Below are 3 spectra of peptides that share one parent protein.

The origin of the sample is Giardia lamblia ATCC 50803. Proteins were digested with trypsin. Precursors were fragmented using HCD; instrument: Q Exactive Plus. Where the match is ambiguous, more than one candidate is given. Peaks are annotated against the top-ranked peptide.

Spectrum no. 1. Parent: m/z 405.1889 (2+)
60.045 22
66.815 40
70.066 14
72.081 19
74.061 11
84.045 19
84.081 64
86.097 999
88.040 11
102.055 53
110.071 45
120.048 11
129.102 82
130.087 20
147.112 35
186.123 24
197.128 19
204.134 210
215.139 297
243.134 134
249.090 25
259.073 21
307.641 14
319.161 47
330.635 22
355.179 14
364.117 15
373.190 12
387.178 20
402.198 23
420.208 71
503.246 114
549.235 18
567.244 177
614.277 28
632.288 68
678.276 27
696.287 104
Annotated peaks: 147.112: y1, 204.134: y2, 319.161: y3, 420.208: y4, 567.244: y5, 696.287: y6, 243.134: b2, 129.102: y1-18, 130.087: y1-17, 186.123: y2-18, 402.198: y4-18, 503.246: y5-64, 549.235: y5-18, 632.288: y6-64, 678.276: y6-18, 215.139: a2, 373.190: prec-64^2, 249.090: internal-M[Oxidation]T, 364.117: internal-M[Oxidation]TD, 74.061: Imm-T, 84.045: Imm-E-18, 84.081: Imm-K-17, 86.097: Imm-L/I, 88.040: Imm-D, 102.055: Imm-E
Candidates, best first:
1) LEM[Oxidation]TDGK, confident

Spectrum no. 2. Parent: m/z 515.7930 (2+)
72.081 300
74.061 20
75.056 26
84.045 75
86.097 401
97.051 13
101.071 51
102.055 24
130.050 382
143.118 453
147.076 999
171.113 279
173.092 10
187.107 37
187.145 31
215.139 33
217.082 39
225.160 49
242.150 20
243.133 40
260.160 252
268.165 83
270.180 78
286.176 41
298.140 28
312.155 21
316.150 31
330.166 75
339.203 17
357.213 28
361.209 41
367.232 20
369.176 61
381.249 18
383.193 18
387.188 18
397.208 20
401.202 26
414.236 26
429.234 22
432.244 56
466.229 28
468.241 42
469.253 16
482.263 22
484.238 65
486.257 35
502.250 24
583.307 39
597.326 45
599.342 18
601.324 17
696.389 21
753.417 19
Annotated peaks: 147.076: y1, 260.160: y2, 361.209: y3, 432.244: y4, 171.113: b2, 270.180: b3, 357.213: b4, 486.257: b5, 599.342: b6, 130.050: y1-17, 242.150: y2-18, 243.133: y2-17, 414.236: y4-18, 339.203: b4-18, 468.241: b5-18, 753.417: b8-18, 143.118: a2, 173.092: internal-AT, 187.107: internal-VS, 187.145: internal-TL-28, 215.139: internal-TL, 217.082: internal-SE, 268.165: internal-IAT-18, 286.176: internal-IAT, 298.140: internal-VSE-18, 312.155: internal-SEI-18, 316.150: internal-VSE, 330.166: internal-SEI, 401.202: internal-SEIA, 429.234: internal-IVSE, 72.081: Imm-V, 74.061: Imm-T, 84.045: Imm-E-18, 86.097: Imm-L/I, 101.071: Imm-Q, 102.055: Imm-E
Candidates, best first:
1) GIVSEIATLQ, confident

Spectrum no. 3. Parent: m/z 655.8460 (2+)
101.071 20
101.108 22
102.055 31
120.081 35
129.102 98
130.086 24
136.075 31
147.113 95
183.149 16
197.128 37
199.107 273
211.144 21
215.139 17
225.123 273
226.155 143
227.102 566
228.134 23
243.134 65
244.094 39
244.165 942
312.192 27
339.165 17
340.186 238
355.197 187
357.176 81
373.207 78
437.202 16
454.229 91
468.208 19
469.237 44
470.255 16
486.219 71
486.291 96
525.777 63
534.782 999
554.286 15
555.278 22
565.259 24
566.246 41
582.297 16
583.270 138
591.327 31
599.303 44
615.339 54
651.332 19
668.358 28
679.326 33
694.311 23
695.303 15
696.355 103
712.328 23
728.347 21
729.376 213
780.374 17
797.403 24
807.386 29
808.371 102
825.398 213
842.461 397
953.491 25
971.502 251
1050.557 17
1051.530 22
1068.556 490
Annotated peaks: 147.113: y1, 244.165: y2, 373.207: y3, 486.291: y4, 615.339: y5, 729.376: y6, 842.461: y7, 971.502: y8, 1068.556: y9, 534.782: y9^2, 591.327: y10^2, 243.134: b2, 340.186: b3, 696.355: b6, 825.398: b7, 129.102: y1-18, 130.086: y1-17, 226.155: y2-18, 355.197: y3-18, 953.491: y8-18, 1051.530: y9-17, 525.777: y9-18^2, 225.123: b2-18, 679.326: b6-17, 807.386: b7-18, 808.371: b7-17, 102.055: a1, 215.139: a2, 312.192: a3, 668.358: a6, 797.403: a7, 183.149: internal-LP-28, 199.107: internal-PE-28, 211.144: internal-LP, 227.102: internal-PE, 228.134: internal-LN, 244.094: internal-NE, 339.165: internal-ELN-18, 357.176: internal-ELN, 454.229: internal-PELN, 486.219: internal-ELNE, 583.270: internal-PELNE, 101.108: Imm-K
Candidates, best first:
1) [Acetyl]-SLPELNELEPK, confident

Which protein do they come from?
Aminoacyl-histidine dipeptidase (GL50803_0015832, A0A644FAV9, Giardia intestinalis).

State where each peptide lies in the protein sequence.
SLPELNELEPK (2-12), LEMTDGK (103-109), GIVSEIATLQ (500-509).

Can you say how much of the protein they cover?
Together they cover 28 out of 509 residues (6%).